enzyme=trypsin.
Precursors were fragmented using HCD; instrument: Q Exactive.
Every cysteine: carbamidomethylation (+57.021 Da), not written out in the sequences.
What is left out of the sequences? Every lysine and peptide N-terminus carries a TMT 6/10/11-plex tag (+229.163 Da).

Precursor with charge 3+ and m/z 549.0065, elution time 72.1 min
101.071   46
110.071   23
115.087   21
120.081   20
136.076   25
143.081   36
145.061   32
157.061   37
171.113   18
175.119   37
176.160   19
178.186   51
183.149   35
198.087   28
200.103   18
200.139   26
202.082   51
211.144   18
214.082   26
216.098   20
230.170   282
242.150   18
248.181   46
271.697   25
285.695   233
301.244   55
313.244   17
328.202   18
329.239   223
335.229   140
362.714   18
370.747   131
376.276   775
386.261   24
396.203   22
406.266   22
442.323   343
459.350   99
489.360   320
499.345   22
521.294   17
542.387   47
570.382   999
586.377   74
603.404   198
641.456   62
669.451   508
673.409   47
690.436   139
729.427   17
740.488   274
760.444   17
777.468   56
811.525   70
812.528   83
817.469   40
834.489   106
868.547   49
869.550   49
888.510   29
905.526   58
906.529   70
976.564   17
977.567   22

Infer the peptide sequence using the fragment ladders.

With m/z 549.0065 and charge 3+, the precursor has a neutral mass of 1643.998 Da.

y ladder as read from the C-terminus, with water plus a proton (19.018) as the base:
y1 376.276: +357.258 = K(+229.16)
y2 489.360: +113.084 = L/I
y3 603.404: +114.044 = N
y4 690.436: +87.032 = S
y5 777.468: +87.032 = S
y6 834.489: +57.021 = G
y7 905.526: +71.037 = A
y8 976.564: +71.038 = A
Going from the last y ion to the whole peptide (MH+): 668.44 = a gap that this step does not resolve

b ions read from the N-terminal end; the starting point is a proton (1.007):
b1 329.239: +328.232 = V with the terminal +229.16
b2 442.323: +113.084 = L/I
b3 570.382: +128.059 = Q
b4 669.451: +99.069 = V
b5 740.488: +71.037 = A
b6 811.525: +71.037 = A
b7 868.547: +57.022 = G

Calculated mass 1643.998 Da; matched peptide VIQVAAGSSNLK. Caveat: nothing in these steps tells L from I.

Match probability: 0.99
Identified fragments:
101.071 imm Q
115.087 internal-AA-CO
143.081 internal-AA
145.061 internal-GS
171.113 internal-VA
198.087 internal-AGS-H2O
200.103 internal-AAG
202.082 internal-SN
216.098 internal-AGS
230.170 whole tag
242.150 internal-IQ
301.244 a(1)
329.239 b(1)
376.276 y(1)
442.323 b(2)
489.360 y(2)
542.387 a(3)
570.382 b(3)
586.377 y(3)-NH3
603.404 y(3)
641.456 a(4)
669.451 b(4)
673.409 y(4)-NH3
690.436 y(4)
740.488 b(5)
760.444 y(5)-NH3
777.468 y(5)
811.525 b(6)
817.469 y(6)-NH3
834.489 y(6)
868.547 b(7)
869.550 b(7) 13C
905.526 y(7)
976.564 y(8)